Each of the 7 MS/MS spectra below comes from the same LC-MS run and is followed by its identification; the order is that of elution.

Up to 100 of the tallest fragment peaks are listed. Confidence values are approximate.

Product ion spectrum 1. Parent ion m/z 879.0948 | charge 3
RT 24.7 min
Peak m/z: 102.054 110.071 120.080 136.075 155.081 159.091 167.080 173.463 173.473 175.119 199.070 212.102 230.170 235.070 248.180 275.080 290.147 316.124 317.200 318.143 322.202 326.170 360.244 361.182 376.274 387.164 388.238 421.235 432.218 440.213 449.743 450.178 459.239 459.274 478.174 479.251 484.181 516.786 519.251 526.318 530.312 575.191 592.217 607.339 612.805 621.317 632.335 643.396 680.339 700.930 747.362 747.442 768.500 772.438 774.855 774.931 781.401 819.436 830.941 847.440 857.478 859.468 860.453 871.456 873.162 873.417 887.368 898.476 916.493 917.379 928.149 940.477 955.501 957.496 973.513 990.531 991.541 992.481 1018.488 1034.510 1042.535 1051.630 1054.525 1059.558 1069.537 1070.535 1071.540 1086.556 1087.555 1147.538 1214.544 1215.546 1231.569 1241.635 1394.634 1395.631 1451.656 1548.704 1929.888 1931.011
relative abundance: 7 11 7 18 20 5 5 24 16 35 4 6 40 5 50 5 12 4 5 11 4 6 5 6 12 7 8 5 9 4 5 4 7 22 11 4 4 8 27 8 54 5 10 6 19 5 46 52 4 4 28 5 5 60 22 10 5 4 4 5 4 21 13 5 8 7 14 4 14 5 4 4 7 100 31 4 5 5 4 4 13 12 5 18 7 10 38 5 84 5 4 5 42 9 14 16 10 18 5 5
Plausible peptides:
* [+229.1629]-SAAALESGGNPGYC[+57.0215]NPLDLSAADR (99%)
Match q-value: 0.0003
Fragment annotation:
957.496  y9
1087.555  b10
772.438  b6
530.312  b4
643.396  b5
632.335  y6
1231.569  y11
230.170  whole tag
1071.540  y10
175.119  y1
973.513  b9
747.362  y7
519.251  y5
774.855  y14++
459.274  b3
859.468  b7
155.081  int(PG)
1059.558  a10
136.075  immonium Y
1548.704  y14
1395.631  y12 isotope
916.493  b8
1394.634  y12
860.453  y8
290.147  y2
318.143  int(PGY)
478.174  int(PGYC[+57.0215])
592.217  int(PGYC[+57.0215]N)
1451.656  y13
1070.535  b10-NH3
1241.635  b12
432.218  y4
388.238  b2
102.054  immonium E
1069.537  b10-H2O
955.501  b9-H2O
873.417  prec-NH3+++
361.182  y3
326.170  int(PLD)
212.102  int(NP)
275.080  int(C[+57.0215]N)
1215.546  y11-NH3 isotope
317.200  b1
360.244  a2
1214.544  y11-NH3
898.476  b8-H2O
316.124  int(SGGN)
440.213  int(NPLD)
940.477  y9-NH3
479.251  y9++

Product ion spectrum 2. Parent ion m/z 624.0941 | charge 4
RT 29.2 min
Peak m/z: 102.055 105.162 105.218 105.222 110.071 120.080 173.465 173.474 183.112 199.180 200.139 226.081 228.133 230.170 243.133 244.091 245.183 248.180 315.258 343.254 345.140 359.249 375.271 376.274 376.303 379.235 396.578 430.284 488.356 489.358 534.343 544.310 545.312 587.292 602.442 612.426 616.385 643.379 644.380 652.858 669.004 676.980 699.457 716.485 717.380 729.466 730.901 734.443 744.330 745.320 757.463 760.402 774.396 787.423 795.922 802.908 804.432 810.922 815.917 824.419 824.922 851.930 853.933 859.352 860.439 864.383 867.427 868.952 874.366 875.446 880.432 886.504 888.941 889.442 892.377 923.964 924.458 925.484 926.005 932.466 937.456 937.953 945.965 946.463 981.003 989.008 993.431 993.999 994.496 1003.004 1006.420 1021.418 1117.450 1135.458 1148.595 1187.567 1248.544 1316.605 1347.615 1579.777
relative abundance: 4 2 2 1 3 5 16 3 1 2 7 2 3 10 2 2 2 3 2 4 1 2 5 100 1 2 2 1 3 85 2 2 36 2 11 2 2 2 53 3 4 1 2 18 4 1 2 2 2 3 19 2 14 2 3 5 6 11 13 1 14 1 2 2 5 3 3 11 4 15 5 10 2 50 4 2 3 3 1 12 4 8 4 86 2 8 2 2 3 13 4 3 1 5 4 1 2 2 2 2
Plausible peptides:
* [+229.1629]-ISDVIEFDRENTENLIK[+229.1629] (99%)
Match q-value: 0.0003
Fragment annotation:
376.274  y1
946.463  b14++
489.358  y2
644.380  b4
889.442  b13++
545.312  b3
757.463  b5
716.485  y4
774.396  b11++
824.922  b12++
815.917  b12-H2O++
1003.004  b15++
868.952  y12++
602.442  y3
230.170  whole tag
886.504  b6
937.953  b14-NH3++
200.139  int(NL-CO)
804.432  y11++
120.080  immonium F
880.432  b13-H2O++
860.439  y12-NH3++
343.254  b1
102.055  immonium E
937.456  b14-H2O++
717.380  b10++
1148.595  b8
795.922  y11-NH3++
228.133  int(NL)
994.496  b15-NH3++
652.858  b9++
243.133  int(IE)
359.249  y1-NH3
616.385  a4
730.901  y10++
245.183  y2++
226.081  int(EN-H2O)
244.091  int(EN)
315.258  a1
699.457  y4-NH3
993.999  b15-H2O++
430.284  b2
729.466  a5
345.140  int(ENT)

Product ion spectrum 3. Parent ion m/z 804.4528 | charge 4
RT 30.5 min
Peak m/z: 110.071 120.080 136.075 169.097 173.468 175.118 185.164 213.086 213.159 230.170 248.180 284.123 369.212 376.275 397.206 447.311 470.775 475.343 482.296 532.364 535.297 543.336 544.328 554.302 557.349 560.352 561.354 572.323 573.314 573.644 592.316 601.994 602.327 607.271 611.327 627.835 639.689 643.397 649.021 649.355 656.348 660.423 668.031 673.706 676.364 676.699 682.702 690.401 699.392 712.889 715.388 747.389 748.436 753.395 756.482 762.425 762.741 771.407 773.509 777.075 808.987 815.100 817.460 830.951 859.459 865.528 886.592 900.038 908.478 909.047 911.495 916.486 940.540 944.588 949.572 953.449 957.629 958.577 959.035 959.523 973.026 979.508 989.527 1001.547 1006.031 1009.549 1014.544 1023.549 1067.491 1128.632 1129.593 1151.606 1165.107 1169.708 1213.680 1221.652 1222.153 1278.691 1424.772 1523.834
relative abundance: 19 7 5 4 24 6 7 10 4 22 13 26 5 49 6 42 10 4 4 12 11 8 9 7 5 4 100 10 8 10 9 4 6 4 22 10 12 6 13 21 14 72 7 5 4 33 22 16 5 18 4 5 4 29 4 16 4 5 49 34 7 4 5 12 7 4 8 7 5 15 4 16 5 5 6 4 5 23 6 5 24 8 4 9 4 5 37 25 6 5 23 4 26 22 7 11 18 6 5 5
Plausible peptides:
* [+229.1629]-ALEFLHENAGLVHGNLTPDAILVNAK[+229.1629] (99%)
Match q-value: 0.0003
Fragment annotation:
561.354  y3
660.423  y4
773.509  y5
376.275  y1
447.311  y2
1014.544  b17-H2O++
777.075  b20+++
753.395  b19+++
1165.107  b20++
284.123  int(PDA)
1023.549  b17++
973.026  b16++
1129.593  b19++
1169.708  y9
230.170  whole tag
682.702  b17+++
611.327  b15+++
649.355  b16+++ isotope
110.071  immonium H
1222.153  b21++ isotope
712.889  b11++
690.401  b4
916.486  b15++
762.425  b12++
656.348  b10++
649.021  b16+++
830.951  b13++
1221.652  b21++
535.297  b7++
470.775  b6++
627.835  b9++
213.086  int(PD)
573.644  b14+++ isotope
592.316  b8++
544.328  y3-NH3
543.336  b3
886.592  y6
573.314  b14+++
120.080  immonium F
859.459  b14++
554.302  b13+++
185.164  int(LV-CO)
397.206  int(PDAI)
643.397  y4-NH3
1523.834  b12
1424.772  b11
957.629  y7
940.540  b6
213.159  int(LV)
756.482  y5-NH3

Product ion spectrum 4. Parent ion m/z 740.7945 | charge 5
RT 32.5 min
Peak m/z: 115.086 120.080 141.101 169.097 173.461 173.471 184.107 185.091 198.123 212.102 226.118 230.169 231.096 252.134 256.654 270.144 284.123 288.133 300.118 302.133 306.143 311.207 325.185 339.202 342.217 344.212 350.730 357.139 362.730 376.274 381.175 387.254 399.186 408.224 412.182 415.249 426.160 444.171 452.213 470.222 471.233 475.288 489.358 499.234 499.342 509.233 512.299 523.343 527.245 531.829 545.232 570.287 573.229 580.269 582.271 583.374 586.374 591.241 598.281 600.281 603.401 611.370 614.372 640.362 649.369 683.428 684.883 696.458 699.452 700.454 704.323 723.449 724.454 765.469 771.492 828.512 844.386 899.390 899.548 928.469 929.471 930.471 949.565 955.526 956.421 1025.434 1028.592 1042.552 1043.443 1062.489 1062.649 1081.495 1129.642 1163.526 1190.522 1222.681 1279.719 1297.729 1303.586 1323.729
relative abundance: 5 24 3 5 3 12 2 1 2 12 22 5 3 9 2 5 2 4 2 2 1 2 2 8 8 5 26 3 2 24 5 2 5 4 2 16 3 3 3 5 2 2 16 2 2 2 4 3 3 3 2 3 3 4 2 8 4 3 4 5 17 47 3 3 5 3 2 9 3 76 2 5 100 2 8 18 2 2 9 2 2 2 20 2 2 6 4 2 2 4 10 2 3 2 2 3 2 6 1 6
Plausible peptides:
* [+229.1629]-NAPVLPQIC[+57.0215]TPSDGSFIGTFAPATEAGAPNIK[+229.1629] (99%)
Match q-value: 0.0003
Fragment annotation:
724.454  b5
700.454  y4
611.370  b4
350.730  y4++
376.274  y1
120.080  immonium F
226.118  int(PQ)
949.565  b7
828.512  y6
603.401  y3
489.358  y2
415.249  b2
212.102  int(PN)
1062.649  b8
696.458  a5
899.548  y7
252.134  int(PAT-H2O)
771.492  y5
342.217  y4-NH3++
339.202  int(LPQ)
583.374  a4
1297.729  y11
1323.729  b10
600.281  int(PQIC[+57.0215]T)
169.097  int(AP)
270.144  int(PAT)
649.369  y11++
399.186  int(PATE)
470.222  int(PATEA)
344.212  b1
230.169  whole tag
1028.592  y8
288.133  int(GTF-H2O)
586.374  y3-NH3
512.299  b3
1222.681  b9
527.245  int(PATEAG)
141.101  int(AP-CO)
591.241  int(PSDGSF)
231.096  int(TE)
357.139  int(PSDG)
1129.642  y9
444.171  int(PSDGS)
683.428  y4-NH3
640.362  y11-H2O++
499.234  int(PQIC[+57.0215])
684.883  y12++
387.254  a2
284.123  int(ATE-H2O)
325.185  int(PNI)
198.123  int(PQ-CO)
184.107  int(PN-CO)
300.118  int(PSD)
1279.719  y11-H2O
302.133  int(ATE)
185.091  int(PS)
306.143  int(GTF)

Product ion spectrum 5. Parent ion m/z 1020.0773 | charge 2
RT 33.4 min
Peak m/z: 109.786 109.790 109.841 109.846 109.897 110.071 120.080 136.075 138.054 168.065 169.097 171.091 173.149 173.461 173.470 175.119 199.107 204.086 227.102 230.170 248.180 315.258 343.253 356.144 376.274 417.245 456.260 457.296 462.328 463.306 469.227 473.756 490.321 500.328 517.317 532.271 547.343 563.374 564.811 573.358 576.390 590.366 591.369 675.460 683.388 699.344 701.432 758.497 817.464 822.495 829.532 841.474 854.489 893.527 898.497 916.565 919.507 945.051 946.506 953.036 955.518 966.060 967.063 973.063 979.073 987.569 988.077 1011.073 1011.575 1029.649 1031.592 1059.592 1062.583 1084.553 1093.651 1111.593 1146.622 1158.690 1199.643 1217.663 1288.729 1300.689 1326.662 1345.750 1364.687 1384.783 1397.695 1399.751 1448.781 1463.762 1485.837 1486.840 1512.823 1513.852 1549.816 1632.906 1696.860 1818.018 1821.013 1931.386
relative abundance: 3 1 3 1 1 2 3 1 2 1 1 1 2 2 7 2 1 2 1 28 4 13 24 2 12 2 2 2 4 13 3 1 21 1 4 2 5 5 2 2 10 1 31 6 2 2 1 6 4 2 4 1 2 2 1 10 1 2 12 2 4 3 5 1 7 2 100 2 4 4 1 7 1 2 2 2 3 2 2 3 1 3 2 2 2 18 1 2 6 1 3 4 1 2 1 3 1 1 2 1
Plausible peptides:
* [+229.1629]-IFTPEEISAM[+15.9949]VLSK[+229.1629] (99%)
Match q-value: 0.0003
Fragment annotation:
988.077  prec-CH4SO++
591.369  b3
230.170  whole tag
343.253  b1
490.321  b2
1384.783  y11-CH4SO
463.306  y2
315.258  a1
376.274  y1
946.506  b6
916.565  y7-CH4SO
576.390  y3
1059.592  b7
1448.781  y11
675.460  y4
758.497  y5-CH4SO
563.374  a3
817.464  b5
1029.649  y8-CH4SO
1011.575  prec-H2O++ isotope
829.532  y6-CH4SO
462.328  a2
1486.840  y12-CH4SO isotope
1632.906  y13-CH4SO
1217.663  b9
1485.837  y12-CH4SO
120.080  immonium F
1146.622  b8
1300.689  b10-CH4SO
469.227  int(PEEI)
1158.690  y9-CH4SO
1199.643  b9-H2O
822.495  y5
1093.651  y8
356.144  int(PEE)
573.358  b3-H2O
1011.073  prec-H2O++
893.527  y6
1364.687  b10
1031.592  a7
1463.762  b11
1549.816  y12

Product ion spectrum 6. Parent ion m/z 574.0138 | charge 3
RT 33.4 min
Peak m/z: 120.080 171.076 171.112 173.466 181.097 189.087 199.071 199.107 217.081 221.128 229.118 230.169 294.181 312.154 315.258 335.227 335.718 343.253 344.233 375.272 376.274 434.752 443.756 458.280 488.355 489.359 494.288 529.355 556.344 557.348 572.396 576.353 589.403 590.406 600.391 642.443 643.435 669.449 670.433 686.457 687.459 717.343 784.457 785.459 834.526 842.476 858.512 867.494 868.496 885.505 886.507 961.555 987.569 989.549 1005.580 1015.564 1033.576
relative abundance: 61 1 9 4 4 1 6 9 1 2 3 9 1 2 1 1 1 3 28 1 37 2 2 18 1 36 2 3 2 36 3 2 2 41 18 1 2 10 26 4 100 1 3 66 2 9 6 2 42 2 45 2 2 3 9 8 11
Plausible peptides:
* [+229.1629]-LDVLDTFPTIK[+229.1629] (99%)
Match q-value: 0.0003
Fragment annotation:
687.459  y4
785.459  b5
120.080  immonium F
886.507  b6
868.496  b6-H2O
590.406  y3
376.274  y1
489.359  y2
557.348  b3
344.233  y4++
670.433  b4
458.280  b2
1033.576  b7
669.449  y4-H2O
199.107  int(PT)
1005.580  a7
230.169  whole tag
171.112  int(PT-CO)
1015.564  b7-H2O
858.512  a6
199.071  int(DT-H2O)
181.097  int(PT-H2O)
343.253  b1
572.396  y3-H2O
529.355  a3
229.118  int(LD)
834.526  y5
217.081  int(DT)
335.227  y4-H2O++
315.258  a1
335.718  y4-NH3++
189.087  int(DT-CO)

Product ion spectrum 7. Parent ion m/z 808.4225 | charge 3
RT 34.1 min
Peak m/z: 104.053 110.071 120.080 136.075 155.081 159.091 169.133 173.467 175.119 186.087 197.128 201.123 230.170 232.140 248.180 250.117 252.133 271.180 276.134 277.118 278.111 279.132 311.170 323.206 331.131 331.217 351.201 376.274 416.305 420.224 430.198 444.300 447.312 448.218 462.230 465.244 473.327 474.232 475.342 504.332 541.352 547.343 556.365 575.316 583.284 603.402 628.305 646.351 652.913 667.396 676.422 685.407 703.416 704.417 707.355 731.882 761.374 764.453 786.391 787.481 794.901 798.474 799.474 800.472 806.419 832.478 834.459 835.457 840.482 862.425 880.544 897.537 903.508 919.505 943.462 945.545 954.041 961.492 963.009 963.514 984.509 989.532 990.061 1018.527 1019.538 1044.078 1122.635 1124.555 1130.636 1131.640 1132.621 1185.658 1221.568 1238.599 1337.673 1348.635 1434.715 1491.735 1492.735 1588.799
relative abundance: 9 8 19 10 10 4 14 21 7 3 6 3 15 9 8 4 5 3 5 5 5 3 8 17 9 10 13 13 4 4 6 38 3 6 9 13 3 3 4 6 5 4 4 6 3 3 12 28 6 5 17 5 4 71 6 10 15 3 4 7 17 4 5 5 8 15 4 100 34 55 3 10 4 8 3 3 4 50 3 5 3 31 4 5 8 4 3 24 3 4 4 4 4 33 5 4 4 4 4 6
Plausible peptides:
* [+229.1629]-TLPYMPGPVNYVTDAITEGR (99%)
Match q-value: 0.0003
Fragment annotation:
835.457  b5
704.417  b4
862.425  y8
961.492  y9
444.300  b2
1238.599  y11
989.532  b7
646.351  y6
1124.555  y10
676.422  a4
794.901  y15++
230.170  whole tag
761.374  y7
169.133  int(PV-CO)
351.201  int(PGPV)
465.244  int(PGPVN)
628.305  y17+++
136.075  immonium Y
155.081  int(PG)
331.217  b1
462.230  y4
104.053  immonium M
232.140  y2
311.170  int(PVN)
175.119  y1
575.316  y5
197.128  int(PV)
1588.799  y15
541.352  b3
1337.673  y12
252.133  int(PGP)
278.111  int(NY)
1492.735  y14 isotope
1221.568  y11-NH3
1491.735  y14
1185.658  b9
416.305  a2
250.117  int(NY-CO)
786.391  y15-NH3++
1434.715  y13
474.232  int(PVNY)
201.123  int(VT)

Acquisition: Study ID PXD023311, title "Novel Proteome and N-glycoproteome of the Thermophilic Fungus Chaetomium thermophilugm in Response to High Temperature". Taxon: Thermochaetoides thermophila. Experimental condition: strain: CGMCC 3.17990; material: mycelium; medium: CCM medium; time: 3 days growth; temperature: 30, 50 and 55 °C mixed in one TMT set; fraction: 13. The protease used was trypsin. Instrument and fragmentation method: Q Exactive Plus, HCD.